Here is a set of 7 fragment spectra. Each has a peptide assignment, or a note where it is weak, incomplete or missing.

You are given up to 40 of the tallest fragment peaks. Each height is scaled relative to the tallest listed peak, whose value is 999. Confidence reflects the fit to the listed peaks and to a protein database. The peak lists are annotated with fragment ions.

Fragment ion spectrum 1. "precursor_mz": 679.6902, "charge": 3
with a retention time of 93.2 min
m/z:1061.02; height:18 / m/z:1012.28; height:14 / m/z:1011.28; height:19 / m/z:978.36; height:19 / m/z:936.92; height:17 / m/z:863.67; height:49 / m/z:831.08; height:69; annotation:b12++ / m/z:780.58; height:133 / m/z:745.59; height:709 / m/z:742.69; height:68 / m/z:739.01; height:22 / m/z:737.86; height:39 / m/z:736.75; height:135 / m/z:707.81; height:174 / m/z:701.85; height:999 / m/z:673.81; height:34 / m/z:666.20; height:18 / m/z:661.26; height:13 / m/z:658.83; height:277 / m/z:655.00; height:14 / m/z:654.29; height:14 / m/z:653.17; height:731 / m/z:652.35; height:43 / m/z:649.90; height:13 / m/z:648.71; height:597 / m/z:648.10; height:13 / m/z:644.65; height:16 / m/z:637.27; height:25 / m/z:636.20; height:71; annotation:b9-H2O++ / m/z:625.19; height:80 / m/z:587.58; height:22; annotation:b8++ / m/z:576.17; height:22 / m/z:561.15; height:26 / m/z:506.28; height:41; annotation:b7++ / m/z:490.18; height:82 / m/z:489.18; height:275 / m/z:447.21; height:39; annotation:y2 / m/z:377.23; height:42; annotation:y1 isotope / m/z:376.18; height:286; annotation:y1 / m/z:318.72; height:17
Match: [TMT6plex]-TFTFDAVYDWNAK[TMT6plex] isolated at M+1
Match probability: 0.60
Could also be: something else - 0.40

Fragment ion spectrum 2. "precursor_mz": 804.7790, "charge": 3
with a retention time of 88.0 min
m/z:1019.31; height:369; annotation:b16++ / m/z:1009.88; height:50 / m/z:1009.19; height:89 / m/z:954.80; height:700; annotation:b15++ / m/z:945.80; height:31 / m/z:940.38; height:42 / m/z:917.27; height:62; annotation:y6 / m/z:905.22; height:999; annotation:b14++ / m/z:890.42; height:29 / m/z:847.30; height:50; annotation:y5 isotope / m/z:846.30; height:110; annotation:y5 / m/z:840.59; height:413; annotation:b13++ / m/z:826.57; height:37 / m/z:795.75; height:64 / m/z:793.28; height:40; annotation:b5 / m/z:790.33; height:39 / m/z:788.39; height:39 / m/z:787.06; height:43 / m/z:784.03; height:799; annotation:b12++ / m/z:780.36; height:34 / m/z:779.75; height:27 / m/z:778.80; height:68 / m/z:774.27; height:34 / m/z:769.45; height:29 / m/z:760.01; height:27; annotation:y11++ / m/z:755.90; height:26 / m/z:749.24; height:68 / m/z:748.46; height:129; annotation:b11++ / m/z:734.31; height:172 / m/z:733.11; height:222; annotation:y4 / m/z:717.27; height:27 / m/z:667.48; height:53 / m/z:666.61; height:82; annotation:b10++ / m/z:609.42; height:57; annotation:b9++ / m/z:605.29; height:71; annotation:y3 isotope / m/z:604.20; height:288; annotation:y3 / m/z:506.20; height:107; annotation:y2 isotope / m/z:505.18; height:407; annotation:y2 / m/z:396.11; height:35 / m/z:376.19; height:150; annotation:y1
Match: [TMT6plex]-Q[Ammonia-loss]HFPATPLLDYALEVEK[TMT6plex]
Match probability: 0.70
Could also be: something else - 0.30

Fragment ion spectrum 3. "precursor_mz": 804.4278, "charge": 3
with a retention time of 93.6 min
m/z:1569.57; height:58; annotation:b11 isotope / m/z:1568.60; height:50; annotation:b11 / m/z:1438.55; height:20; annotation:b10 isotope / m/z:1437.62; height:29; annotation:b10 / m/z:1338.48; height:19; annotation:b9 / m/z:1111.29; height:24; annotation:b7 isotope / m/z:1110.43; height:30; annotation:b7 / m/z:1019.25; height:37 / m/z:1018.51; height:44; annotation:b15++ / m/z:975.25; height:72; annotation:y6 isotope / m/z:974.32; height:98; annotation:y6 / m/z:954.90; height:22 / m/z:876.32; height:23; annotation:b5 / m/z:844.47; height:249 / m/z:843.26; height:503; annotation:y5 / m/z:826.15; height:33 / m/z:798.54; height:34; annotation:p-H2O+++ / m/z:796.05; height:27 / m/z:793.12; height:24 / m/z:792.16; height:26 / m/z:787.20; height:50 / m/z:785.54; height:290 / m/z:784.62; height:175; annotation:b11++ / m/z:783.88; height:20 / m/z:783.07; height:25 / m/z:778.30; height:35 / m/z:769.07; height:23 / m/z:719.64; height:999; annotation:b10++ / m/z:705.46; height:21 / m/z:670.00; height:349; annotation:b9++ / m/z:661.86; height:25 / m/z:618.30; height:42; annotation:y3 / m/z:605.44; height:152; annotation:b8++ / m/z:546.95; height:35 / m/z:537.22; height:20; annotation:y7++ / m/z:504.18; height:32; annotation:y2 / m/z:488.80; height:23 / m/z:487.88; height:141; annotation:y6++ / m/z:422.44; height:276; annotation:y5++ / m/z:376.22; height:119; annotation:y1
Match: [TMT6plex]-TIDW[Dioxidation]VSFVEVMPQNQK[TMT6plex]
Match probability: 0.80
Could also be: something else - 0.20

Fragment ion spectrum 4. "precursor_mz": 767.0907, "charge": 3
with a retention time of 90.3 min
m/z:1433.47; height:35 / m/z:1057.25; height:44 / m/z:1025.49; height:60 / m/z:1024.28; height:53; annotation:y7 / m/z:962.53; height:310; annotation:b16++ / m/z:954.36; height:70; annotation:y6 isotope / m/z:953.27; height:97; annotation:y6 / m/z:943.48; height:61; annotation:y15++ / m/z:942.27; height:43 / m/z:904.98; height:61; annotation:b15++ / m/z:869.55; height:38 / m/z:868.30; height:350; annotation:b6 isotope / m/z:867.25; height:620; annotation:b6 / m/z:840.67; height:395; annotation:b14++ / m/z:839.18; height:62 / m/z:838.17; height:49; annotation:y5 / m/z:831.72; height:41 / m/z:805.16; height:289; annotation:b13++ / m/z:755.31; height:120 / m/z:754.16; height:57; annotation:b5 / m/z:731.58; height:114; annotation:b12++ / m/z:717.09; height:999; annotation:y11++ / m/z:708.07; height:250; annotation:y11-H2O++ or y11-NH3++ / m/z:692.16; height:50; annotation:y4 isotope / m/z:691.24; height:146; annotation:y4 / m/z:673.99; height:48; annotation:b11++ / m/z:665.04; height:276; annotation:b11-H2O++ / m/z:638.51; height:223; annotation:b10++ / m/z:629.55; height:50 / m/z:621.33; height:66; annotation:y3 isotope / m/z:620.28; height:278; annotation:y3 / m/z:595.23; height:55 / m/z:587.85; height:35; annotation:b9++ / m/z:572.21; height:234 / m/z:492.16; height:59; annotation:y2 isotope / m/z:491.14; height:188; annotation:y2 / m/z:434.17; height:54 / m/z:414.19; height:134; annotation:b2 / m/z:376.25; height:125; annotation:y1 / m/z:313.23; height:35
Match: [TMT6plex]-AIPENLPPLTADFAEDK[TMT6plex]
Match probability: 0.99

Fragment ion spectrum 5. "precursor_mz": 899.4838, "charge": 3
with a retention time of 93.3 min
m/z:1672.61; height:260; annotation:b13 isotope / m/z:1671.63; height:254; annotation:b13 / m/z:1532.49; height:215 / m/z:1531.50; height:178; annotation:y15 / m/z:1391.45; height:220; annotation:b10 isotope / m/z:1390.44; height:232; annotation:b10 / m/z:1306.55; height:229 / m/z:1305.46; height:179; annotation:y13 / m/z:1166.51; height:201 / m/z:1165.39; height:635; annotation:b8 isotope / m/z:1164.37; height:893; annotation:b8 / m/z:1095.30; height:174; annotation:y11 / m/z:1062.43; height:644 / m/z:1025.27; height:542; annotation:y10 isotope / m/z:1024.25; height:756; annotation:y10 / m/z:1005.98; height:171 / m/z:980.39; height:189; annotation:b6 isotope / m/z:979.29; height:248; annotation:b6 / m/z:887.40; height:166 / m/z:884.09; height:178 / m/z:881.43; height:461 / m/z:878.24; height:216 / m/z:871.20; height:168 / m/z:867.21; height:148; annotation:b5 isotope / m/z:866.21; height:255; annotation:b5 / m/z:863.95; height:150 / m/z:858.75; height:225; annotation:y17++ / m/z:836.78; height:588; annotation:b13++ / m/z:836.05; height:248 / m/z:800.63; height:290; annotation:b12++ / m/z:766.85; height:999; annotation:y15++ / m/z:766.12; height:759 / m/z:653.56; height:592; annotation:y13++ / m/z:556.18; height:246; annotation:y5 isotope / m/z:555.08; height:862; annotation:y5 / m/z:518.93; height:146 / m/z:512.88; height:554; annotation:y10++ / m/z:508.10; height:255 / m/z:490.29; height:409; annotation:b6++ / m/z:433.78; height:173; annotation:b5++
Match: [TMT6plex]-SIC[Carbamidomethyl]YLLGQPEPLAPGTTLPAPDR isolated at M+1
Match probability: 0.90

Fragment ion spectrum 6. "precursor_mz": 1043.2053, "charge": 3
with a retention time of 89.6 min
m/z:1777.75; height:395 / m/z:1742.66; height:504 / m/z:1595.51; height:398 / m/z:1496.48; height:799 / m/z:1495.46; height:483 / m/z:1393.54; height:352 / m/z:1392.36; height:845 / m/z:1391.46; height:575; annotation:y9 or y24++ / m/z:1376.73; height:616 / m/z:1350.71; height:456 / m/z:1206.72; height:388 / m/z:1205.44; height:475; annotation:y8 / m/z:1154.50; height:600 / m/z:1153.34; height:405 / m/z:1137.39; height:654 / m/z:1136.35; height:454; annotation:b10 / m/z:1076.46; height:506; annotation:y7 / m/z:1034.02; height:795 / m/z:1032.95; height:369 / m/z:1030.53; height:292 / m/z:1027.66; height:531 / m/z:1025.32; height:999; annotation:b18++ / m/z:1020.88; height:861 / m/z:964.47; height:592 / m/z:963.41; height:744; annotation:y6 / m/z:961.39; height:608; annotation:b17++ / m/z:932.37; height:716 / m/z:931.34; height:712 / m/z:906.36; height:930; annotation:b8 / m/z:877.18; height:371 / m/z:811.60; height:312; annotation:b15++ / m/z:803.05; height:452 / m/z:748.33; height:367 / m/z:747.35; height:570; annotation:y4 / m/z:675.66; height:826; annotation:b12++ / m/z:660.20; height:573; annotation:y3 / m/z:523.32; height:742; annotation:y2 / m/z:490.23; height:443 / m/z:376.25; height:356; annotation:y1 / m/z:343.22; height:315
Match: [TMT6plex]-DGPGPPGVTENVGQSLWEISESHFK[TMT6plex] isolated at M+2
Match probability: 0.90

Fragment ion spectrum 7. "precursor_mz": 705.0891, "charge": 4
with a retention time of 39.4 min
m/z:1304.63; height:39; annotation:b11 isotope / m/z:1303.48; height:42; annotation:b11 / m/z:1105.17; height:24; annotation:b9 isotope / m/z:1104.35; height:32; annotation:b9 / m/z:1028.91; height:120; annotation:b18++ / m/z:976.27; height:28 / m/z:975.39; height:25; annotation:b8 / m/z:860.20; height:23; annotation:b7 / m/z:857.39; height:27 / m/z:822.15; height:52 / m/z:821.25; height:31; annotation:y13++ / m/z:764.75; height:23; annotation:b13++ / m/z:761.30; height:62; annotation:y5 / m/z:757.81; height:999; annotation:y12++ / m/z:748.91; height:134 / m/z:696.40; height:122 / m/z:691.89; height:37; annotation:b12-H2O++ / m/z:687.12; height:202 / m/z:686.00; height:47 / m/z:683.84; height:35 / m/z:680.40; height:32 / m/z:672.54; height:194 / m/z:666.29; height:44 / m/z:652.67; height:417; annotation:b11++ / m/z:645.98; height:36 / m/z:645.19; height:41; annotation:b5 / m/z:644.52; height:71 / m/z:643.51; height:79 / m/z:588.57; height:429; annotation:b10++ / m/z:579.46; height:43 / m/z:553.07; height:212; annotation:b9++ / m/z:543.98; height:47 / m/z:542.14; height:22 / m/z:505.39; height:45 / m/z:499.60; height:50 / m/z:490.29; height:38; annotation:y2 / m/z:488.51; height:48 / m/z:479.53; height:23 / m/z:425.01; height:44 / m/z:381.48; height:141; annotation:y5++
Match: [TMT6plex]-DGGGENTDEAQPQPQSQSPSSNK[TMT6plex] isolated at M+1
Match probability: 0.98

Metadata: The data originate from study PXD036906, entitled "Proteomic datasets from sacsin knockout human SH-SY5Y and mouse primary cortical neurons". The sample material stems from Mus musculus. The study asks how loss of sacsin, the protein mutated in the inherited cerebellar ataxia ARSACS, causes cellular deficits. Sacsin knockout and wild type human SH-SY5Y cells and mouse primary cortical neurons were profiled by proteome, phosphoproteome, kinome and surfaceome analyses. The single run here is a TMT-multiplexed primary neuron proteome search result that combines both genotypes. For digestion, trypsin was used. The technique used to fragment the peptides was CID. MS2 resolution: low (0.5 m/z tolerance).